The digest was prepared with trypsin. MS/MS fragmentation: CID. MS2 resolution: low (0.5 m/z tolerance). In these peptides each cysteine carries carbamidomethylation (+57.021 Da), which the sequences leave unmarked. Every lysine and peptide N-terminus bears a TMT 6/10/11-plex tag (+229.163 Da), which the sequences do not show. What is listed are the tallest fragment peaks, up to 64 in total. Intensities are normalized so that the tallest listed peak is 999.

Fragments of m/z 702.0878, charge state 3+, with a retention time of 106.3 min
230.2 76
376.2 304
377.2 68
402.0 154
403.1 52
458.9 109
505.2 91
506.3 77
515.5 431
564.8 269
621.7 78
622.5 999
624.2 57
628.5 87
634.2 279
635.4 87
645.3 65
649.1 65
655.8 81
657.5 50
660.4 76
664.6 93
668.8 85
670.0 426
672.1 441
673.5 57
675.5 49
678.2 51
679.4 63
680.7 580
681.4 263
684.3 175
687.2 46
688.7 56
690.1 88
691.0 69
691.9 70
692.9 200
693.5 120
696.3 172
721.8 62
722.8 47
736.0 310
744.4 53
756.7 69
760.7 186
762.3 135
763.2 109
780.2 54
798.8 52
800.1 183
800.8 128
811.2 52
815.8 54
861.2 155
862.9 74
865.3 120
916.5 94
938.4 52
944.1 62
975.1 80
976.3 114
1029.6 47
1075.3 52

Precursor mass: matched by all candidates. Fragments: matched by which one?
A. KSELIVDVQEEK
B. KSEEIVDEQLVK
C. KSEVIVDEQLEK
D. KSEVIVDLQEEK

Candidate A.

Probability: 0.99
Peaks accounted for: 376.2 (y1), 377.2 (y1 iso1), 402.0 (b3(2+)), 458.9 (b4(2+)), 505.2 (y2), 515.5 (b5(2+)), 564.8 (b6(2+)), 622.5 (b7(2+)), 634.2 (y3), 635.4 (y3 iso1), 672.1 (b8(2+)), 696.3 (precursor-H2O(3+)), 736.0 (b9(2+)), 744.4 (y4-H2O), 762.3 (y4), 800.1 (b10(2+)), 861.2 (y5), 865.3 (b11(2+)), 916.5 (b4), 976.3 (y6), 1029.6 (b5)